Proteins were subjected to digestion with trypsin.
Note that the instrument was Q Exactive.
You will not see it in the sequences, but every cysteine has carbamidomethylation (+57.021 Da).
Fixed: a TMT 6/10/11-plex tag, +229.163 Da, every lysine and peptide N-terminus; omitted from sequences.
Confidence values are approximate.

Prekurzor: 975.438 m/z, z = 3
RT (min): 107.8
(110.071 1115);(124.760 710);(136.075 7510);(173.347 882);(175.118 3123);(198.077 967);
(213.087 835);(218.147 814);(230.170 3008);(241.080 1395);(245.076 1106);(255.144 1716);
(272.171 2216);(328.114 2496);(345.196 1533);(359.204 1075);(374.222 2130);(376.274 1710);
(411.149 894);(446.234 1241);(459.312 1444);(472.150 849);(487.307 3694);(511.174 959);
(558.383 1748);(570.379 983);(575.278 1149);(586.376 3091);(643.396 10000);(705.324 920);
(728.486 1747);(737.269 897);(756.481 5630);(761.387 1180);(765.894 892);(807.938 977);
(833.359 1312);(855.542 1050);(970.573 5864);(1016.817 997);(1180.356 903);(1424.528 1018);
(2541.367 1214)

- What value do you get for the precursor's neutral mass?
  That works out to 2923.292 Da: (m/z − 1.00728) × 3.

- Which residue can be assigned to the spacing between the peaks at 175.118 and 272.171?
  Gap of 97.053 observed, consistent with residue mass 97.053 for proline (P).

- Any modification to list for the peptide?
  No, none to report.

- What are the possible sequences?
    GSLVGLVDYPDDEEEDEEEESSPR [almost certain, 99%]

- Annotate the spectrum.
  - y1, 175.118
- y2, 272.171
- y3, 359.204
- y4, 446.234
- y5, 575.278
- y7, 833.359
- b2, 374.222
- b3, 487.307
- b4, 586.376
- b5, 643.396
- b6, 756.481
- b7, 855.542
- b8, 970.573
- y2-NH3, 255.144
- a3, 459.312
- a4, 558.383
- a6, 728.486
- int(PD), 213.087
- int(DE), 245.076
- int(PDD), 328.114
- imm Y, 136.075
- intact tag, 230.170